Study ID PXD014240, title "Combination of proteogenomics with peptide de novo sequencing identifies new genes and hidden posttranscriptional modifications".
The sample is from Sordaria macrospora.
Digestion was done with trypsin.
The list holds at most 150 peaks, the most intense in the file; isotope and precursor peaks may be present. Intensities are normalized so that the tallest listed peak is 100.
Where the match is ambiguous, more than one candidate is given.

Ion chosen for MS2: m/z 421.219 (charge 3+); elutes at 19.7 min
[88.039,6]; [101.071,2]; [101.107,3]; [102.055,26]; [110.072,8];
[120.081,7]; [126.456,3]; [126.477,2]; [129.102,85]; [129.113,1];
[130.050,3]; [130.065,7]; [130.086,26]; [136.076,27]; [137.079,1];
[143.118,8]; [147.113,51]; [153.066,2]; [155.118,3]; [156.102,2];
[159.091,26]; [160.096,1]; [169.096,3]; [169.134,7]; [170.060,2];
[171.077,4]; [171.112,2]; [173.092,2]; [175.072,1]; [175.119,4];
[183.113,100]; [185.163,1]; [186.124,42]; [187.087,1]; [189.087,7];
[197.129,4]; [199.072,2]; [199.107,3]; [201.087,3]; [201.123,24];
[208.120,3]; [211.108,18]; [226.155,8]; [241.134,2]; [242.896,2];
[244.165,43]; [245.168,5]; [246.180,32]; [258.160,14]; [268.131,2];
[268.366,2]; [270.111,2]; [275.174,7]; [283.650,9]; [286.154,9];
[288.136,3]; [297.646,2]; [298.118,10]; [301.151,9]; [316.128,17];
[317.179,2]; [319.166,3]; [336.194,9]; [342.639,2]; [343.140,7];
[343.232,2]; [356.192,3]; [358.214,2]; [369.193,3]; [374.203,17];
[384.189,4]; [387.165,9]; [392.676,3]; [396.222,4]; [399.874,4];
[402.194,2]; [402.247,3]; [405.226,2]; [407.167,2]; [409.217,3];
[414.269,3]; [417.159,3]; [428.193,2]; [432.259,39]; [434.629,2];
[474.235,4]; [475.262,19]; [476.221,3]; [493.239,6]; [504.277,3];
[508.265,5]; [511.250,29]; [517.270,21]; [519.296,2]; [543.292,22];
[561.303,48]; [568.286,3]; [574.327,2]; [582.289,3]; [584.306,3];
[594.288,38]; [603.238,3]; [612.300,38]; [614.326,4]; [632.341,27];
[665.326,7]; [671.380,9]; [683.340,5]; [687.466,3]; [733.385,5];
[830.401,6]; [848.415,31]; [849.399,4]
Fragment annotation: 147.113 is y1 +K | 246.180 is y2 +V | 432.259 is y3 +W | 561.303 is y4 +E | 632.341 is y5 +A | 733.385 is y6 +T | 848.415 is y7 +D | 517.270 is y9 2+ +GK | 129.102 is y1-H2O | 130.086 is y1-NH3 | 208.120 is y3-NH3 2+ | 543.292 is y4-H2O | 614.326 is y5-H2O | 508.265 is y9-H2O 2+ | 211.108 is b2-H2O | 268.131 is b3-H2O | 396.222 is b4-H2O | 199.107 is b4-NH3 2+ | 511.250 is b5-H2O | 612.300 is b6-H2O | 683.340 is b7-H2O | 102.055 is a1 | 201.123 is a2 | 173.092 is internal-TA | 186.124 is internal-GK | 201.087 is internal-AE | 258.160 is internal-WV-CO | 286.154 is internal-WV | 288.136 is internal-EW-CO | 298.118 is internal-EW-H2O | 301.151 is internal-GKD | 316.128 is internal-EW | 387.165 is internal-AEW | 417.159 is internal-DTAE | 88.039 is imm(D) | 101.107 is imm(K) | 159.091 is imm(W) | 160.096 is imm(W) M+1
Best hit: EVGKDTAEWVK 0.99
Formula: C56H88N14O19; Calculated mass: 1260.6350 Da; Intensity explained: 59%; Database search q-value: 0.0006; Protein: ABM domain-containing protein (SMACR_08212, A0A8S8ZF44); Location: 21-31; Taxon: Sordaria macrospora; Neutral mass: 1260.635 Da; Stretches of unproven order: E1-V2, G3-K4